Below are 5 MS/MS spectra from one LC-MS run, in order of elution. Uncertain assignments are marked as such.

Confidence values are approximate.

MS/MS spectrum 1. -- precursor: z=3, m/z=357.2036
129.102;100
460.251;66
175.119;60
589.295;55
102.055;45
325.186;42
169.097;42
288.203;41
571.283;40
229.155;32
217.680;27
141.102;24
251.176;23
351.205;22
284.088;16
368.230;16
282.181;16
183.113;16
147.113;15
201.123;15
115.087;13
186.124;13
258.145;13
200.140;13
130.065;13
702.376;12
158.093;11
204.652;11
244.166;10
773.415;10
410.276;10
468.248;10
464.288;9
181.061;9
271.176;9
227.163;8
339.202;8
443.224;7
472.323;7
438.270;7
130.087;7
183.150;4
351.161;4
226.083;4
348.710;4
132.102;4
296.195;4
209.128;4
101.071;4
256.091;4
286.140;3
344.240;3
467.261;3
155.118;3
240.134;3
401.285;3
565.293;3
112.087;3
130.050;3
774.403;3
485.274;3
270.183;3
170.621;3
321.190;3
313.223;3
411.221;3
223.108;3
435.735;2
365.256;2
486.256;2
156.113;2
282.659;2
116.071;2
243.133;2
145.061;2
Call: AKPALED[+57.0215]LR
Posterior probability: 0.75
Fragment assignments: 102.055: Imm-E | 112.087: Imm-R-NH3 | 158.093: y1-NH3 | 175.119: y1 | 183.113: b2-NH3 | 200.140: b2 | 271.176: y2-NH3 | 282.181: internal PAL | 288.203: y2 | 351.205: parent-H2O³⁺ | 368.230: b4 | 410.276: internal KPAL | 411.221: internal PALE | 435.735: y7²⁺ | 443.224: y3-NH3 | 460.251: y3 | 464.288: b5-NH3 | 571.283: y4-H2O | 589.295: y4 | 702.376: y5 | 773.415: y6

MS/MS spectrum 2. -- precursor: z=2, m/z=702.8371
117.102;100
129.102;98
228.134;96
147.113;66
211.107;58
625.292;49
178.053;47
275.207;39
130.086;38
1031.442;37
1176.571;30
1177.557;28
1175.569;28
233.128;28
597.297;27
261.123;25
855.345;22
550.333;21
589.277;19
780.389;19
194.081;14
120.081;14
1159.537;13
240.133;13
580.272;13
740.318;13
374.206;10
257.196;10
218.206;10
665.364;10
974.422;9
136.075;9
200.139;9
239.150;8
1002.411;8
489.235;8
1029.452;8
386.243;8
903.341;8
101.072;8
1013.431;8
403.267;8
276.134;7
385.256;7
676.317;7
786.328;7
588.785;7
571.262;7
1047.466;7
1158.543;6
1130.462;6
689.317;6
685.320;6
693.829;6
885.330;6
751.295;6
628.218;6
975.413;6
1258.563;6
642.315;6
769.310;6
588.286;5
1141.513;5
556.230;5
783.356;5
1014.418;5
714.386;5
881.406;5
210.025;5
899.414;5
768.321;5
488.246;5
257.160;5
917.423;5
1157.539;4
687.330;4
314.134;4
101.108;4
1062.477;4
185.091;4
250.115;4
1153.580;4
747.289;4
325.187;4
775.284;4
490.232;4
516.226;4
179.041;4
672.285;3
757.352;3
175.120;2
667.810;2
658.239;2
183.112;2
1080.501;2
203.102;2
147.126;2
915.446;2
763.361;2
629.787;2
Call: not identified

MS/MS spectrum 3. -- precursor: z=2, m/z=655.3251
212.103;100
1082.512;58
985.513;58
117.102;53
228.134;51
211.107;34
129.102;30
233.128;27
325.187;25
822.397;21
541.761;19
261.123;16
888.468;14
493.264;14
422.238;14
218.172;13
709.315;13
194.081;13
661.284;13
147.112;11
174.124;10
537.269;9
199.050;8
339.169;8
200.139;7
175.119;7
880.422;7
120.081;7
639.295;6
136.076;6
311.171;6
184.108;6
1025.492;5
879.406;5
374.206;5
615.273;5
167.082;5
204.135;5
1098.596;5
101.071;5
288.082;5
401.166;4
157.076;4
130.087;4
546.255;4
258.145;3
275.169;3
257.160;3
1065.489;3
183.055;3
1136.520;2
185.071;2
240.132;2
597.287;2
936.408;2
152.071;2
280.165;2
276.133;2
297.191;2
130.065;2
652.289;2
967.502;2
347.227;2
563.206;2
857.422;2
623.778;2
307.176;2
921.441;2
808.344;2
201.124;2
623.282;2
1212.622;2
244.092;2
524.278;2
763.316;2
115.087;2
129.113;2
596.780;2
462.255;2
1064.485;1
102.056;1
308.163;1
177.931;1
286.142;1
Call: VQPYLD[+57.0215]DFQK
Posterior probability: 0.70
Fragment assignments: 101.071: Imm-Q | 120.081: Imm-F | 129.102: y1-H2O | 130.087: y1-NH3 | 136.076: Imm-Y | 147.112: y1 | 200.139: a2 | 211.107: b2-NH3 | 228.134: b2 | 257.160: y2-H2O | 258.145: y2-NH3 | 275.169: y2 | 297.191: a3 | 307.176: b3-H2O | 308.163: b3-NH3 | 325.187: b3 | 374.206: internal PYL | 401.166: internal LD[+57.0215]D | 422.238: y3 | 537.269: y4 | 541.761: y8²⁺ | 546.255: internal PYLD[+57.0215] | 563.206: internal D[+57.0215]DFQ | 596.780: y9-H2O²⁺ | 597.287: y9-H2O²⁺ M+1 | 661.284: internal PYLD[+57.0215]D | 709.315: y5 | 822.397: y6 | 1065.489: y8-NH3 | 1082.512: y8

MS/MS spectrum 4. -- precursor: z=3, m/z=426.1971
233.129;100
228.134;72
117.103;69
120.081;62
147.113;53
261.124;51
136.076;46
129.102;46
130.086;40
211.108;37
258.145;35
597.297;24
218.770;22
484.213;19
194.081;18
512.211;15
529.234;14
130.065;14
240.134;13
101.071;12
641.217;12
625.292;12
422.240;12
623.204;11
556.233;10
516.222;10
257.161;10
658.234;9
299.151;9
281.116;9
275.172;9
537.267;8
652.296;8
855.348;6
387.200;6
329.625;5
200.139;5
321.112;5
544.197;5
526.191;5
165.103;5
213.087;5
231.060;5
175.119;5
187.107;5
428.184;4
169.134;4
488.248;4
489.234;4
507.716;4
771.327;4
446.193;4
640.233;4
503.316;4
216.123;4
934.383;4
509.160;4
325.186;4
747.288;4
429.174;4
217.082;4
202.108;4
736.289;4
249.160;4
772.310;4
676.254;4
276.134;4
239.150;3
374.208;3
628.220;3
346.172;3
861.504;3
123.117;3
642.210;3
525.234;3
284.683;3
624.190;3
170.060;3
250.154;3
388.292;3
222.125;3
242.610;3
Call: VQPYLDDFQK + an aluminium ion in place of three protons (+23.958 Da) (site open)
Posterior probability: 0.90
Taxon: Homo sapiens
Fragment assignments: 101.071: Imm-Q | 120.081: Imm-F | 129.102: y1-H2O | 130.086: y1-NH3 | 136.076: Imm-Y | 147.113: y1 | 200.139: a2 | 211.108: b2-NH3 | 228.134: b2 | 233.129: internal PY-CO | 257.161: y2-H2O | 258.145: y2-NH3 | 261.124: internal PY | 275.172: y2 | 276.134: internal FQ | 281.116: y4²⁺ | 325.186: b3 | 329.625: y5-H2O²⁺ | 374.208: internal PYL | 422.240: y3 | 488.248: b4 | 489.234: internal PYLD | 516.222: y8-H2O²⁺ | 525.234: y8²⁺ | 544.197: y4-NH3 | 628.220: internal PYLDD[+23.9581] | 658.234: y5-H2O | 676.254: y5 | 771.327: y6-H2O | 772.310: y6-NH3 | 855.348: b7 | 934.383: y7-H2O

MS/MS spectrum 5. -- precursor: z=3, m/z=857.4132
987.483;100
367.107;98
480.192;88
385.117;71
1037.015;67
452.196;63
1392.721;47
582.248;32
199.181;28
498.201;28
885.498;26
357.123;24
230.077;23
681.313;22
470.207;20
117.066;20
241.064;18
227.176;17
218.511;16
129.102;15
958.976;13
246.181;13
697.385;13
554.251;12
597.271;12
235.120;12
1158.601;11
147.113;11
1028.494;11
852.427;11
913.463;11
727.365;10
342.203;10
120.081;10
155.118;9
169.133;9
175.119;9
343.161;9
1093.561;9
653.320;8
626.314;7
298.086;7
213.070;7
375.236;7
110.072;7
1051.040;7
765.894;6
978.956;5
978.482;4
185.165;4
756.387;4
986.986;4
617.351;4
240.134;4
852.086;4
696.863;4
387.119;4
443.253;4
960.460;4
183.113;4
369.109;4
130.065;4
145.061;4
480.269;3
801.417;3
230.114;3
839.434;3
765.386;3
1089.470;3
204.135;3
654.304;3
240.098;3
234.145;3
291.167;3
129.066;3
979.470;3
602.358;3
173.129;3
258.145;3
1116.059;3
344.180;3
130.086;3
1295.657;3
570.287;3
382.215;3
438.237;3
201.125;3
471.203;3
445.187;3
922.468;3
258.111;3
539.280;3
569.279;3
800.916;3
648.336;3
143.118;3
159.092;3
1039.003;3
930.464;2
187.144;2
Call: C[+39.9949]PGSIVGGC[+57.0215]VAHPHSWPWQVSLR
Posterior probability: 0.75
Fragment assignments: 110.072: Imm-H | 117.066: internal GS-CO | 145.061: internal GS | 159.092: Imm-W | 173.129: internal SI-CO | 175.119: y1 | 183.113: internal SI-H2O | 201.125: internal SI | 213.070: a2 | 235.120: internal HP | 240.134: internal GSI-H2O | 241.064: b2 | 258.145: internal GSI | 298.086: b3 | 357.123: a4 | 367.107: b4-H2O | 375.236: y3 | 385.117: b4 | 443.253: y7²⁺ | 470.207: a5 | 480.192: b5-H2O | 498.201: b5 | 569.279: a6 | 597.271: b6 | 602.358: y5 | 648.336: y10²⁺ | 696.863: y11²⁺ | 756.387: y12-H2O²⁺ | 765.386: y12²⁺ | 800.916: y13²⁺ | 801.417: y13²⁺ M+1 | 885.498: y7 | 930.464: y15²⁺ | 958.976: y16²⁺ | 978.482: y17-H2O²⁺ | 978.956: y17-NH3²⁺ | 987.483: y17²⁺ | 1028.494: y18-NH3²⁺ | 1037.015: y18²⁺ | 1093.561: y19²⁺ | 1158.601: y9 | 1295.657: y10 | 1392.721: y11

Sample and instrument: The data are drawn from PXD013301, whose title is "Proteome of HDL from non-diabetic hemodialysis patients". The sample comes from Homo sapiens. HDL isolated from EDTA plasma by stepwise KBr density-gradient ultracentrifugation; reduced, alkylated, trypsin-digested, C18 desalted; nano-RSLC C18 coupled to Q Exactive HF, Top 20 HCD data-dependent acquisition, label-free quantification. Sample conditions: material: HDL from plasma; clinical group: hemodialysis, non-diabetic. Proteolytic enzyme: trypsin.